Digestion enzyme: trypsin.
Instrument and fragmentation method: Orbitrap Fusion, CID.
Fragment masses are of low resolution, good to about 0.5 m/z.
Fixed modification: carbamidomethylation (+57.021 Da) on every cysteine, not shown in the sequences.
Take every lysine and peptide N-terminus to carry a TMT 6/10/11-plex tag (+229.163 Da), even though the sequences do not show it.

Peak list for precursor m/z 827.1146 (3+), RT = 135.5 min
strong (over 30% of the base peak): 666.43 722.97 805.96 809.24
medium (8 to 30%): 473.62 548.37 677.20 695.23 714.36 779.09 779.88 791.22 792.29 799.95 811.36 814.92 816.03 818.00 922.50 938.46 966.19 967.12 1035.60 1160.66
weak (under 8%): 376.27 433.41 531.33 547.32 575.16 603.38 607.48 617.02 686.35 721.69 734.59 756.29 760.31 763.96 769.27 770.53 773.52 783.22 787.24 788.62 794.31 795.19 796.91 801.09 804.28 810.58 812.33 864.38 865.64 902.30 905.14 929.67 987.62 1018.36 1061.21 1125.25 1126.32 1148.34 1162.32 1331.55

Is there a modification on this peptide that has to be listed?
Yes, as follows: oxidation on M1 and oxidation on M16.

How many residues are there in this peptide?
It has 19 residues.

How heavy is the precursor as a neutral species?
Evaluating 3 × (m/z − 1.00728) gives 2478.322 Da.

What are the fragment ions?
376.27 -> y_1+ | 433.41 -> y_2+ | 547.32 -> a_3+ | 548.37 -> y_3+ | 617.02 -> b_10++ | 666.43 -> b_11++ | 695.23 -> y_4+ | 714.36 -> b_12-H2O++ or b_12-NH3++ | 722.97 -> b_12++ | 792.29 -> y_5-NH3+ | 809.24 -> y_5+ | 922.50 -> y_6+ | 1035.60 -> y_7+ | 1331.55 -> b_11+

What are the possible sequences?
M(ox)VVTGDNVGNVILLNM(ox)DGK
Reliability: 0.99

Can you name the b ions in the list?
b10, b11 and b12.

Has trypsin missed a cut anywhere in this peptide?
None were missed.

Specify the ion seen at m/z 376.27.
At m/z 376.27: y_1+, corresponding to the last residue (K), charge 1+.